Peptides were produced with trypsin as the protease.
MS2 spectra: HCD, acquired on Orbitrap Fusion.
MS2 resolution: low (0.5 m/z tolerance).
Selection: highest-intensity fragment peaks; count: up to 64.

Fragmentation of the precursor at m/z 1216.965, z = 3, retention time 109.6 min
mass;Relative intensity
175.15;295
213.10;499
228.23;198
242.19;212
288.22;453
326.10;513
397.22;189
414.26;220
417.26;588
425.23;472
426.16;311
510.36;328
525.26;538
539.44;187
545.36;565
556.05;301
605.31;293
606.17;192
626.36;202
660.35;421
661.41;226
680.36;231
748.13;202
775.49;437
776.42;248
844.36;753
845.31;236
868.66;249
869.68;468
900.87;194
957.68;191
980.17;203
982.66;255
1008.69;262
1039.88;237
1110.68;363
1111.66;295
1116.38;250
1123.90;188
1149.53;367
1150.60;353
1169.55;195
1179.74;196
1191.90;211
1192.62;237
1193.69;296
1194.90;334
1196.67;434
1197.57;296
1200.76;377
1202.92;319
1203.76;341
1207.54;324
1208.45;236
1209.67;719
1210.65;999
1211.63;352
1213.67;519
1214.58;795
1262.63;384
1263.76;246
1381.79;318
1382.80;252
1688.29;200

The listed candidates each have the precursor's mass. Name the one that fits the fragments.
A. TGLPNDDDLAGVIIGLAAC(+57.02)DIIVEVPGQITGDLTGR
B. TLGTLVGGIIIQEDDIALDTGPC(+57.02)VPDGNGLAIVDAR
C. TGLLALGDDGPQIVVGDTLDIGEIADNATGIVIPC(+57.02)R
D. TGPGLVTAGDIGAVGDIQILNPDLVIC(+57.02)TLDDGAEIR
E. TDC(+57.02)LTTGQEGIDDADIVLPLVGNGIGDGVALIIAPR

Answer D: TGPGLVTAGDIGAVGDIQILNPDLVIC(+57.02)TLDDGAEIR.

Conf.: confident, 99%
Ions assigned: 175.15 [y1]; 228.23 [a3]; 288.22 [y2]; 417.26 [y3]; 525.26 [b6]; 545.36 [y5]; 605.31 [b14^2+]; 626.36 [b7]; 660.35 [y6]; 661.41 [y6 iso1]; 680.36 [b8-NH3]; 748.13 [b17^2+]; 775.49 [y7]; 776.42 [y7 iso1]; 868.66 [b19^2+]; 900.87 [y16^2+]; 957.68 [y17^2+]; 1110.68 [b13]; 1111.66 [b13 iso1]; 1149.53 [y10]; 1209.67 [b14]; 1262.63 [y11]; 1263.76 [y11 iso1]